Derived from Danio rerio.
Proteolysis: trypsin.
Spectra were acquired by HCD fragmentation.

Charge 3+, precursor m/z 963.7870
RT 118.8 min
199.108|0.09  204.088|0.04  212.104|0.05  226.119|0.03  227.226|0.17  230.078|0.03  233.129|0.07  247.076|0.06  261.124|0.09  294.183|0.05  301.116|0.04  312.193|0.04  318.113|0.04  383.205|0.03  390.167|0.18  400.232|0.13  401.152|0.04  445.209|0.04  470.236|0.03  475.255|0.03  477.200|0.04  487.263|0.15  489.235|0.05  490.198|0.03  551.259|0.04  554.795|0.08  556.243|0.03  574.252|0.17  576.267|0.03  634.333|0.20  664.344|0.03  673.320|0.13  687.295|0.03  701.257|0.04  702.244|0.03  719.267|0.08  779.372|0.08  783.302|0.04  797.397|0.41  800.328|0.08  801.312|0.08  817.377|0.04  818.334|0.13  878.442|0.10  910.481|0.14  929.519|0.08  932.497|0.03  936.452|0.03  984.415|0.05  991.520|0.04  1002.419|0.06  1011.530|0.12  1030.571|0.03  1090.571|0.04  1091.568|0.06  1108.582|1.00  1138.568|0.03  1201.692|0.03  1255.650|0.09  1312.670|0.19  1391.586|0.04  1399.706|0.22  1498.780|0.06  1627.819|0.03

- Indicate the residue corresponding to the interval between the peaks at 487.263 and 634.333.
  The gap amounts to 147.070; the matching residue is phenylalanine (F) at residue mass 147.068.

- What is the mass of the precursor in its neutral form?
  2888.339 Da, from (m/z − 1.00728) × 3.

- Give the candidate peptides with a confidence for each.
  MDATANDVPSPYEVSGFPTIYFSPAGR, 99%

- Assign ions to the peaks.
  199.11 = int PT | 226.12 = int PAG | 230.08 = int ND | 233.13 = int PY-CO | 247.08 = b2 | 261.12 = int PY | 294.18 = int PTI-H2O | 301.12 = int AND | 312.19 = int PTI | 318.11 = b3 | 383.21 = y4-NH3 | 390.17 = int PYE | 400.23 = y4 | 401.15 = b4-H2O | 445.21 = int PSPY | 470.24 = y5-NH3 | 475.26 = int PTIY | 477.20 = int SPYE | 487.26 = y5 | 489.24 = int PYEV | 490.20 = b5 | 554.80 = y10++ | 574.25 = int PSPYE | 576.27 = int PYEVS | 634.33 = y6 | 673.32 = int PSPYEV | 701.26 = b7-H2O | 702.24 = b7-NH3 | 719.27 = b7 | 797.40 = y7 | 800.33 = b8-H2O | 801.31 = b8-NH3 | 818.33 = b8 | 910.48 = y8 | 984.42 = b10-H2O | 1002.42 = b10 | 1011.53 = y9 | 1090.57 = y10-H2O | 1108.58 = y10 | 1255.65 = y11 | 1312.67 = y12 | 1391.59 = b13 | 1399.71 = y13 | 1498.78 = y14 | 1627.82 = y15

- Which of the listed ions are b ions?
  b2, b3, b5, b7, b8, b10 and b13.